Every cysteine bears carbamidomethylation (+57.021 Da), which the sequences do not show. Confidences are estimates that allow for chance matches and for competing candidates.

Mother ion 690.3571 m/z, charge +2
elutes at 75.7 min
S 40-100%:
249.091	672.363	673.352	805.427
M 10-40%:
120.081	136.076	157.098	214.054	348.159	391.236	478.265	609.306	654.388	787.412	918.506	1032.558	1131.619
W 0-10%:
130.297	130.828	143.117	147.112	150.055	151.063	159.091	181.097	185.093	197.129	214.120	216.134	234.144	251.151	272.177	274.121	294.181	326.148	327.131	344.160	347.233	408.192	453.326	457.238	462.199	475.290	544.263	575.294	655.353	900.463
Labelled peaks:
* 147.112 = y1 +K
* 294.181 = y2 +F
* 391.236 = y3 +P
* 478.265 = y4 +S
* 609.306 = y5 +M
* 805.427 = y7 +PV
* 918.506 = y8 +L
* 1032.558 = y9 +N
* 1131.619 = y10 +V
* 249.091 = b2 +TM[Oxidation]
* 348.159 = b3 +V
* 462.199 = b4 +N
* 575.294 = b5 +L
* 787.412 = y7-H2O
* 185.093 = b2-CH4SO
* 197.129 = internal PV
* 214.120 = internal VN
* 120.081 = imm. F
Rank 1: TM[Oxidation]VNLPVMSPFK, secure, 99%
Formula: C62H102N14O17S2
Matched intensity: 52%
Bond coverage: 9 of 11
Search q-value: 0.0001
Source protein: Inositol-trisphosphate 3-kinase A (Itpka, P17105)
Location: 170-181
Organism: Rattus norvegicus
Observed mass: 1378.700 Da

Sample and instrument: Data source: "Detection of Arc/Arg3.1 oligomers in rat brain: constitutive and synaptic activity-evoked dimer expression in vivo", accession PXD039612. Sample from Rattus norvegicus. The digestion used trypsin. Setup: Orbitrap Exploris 480, HCD.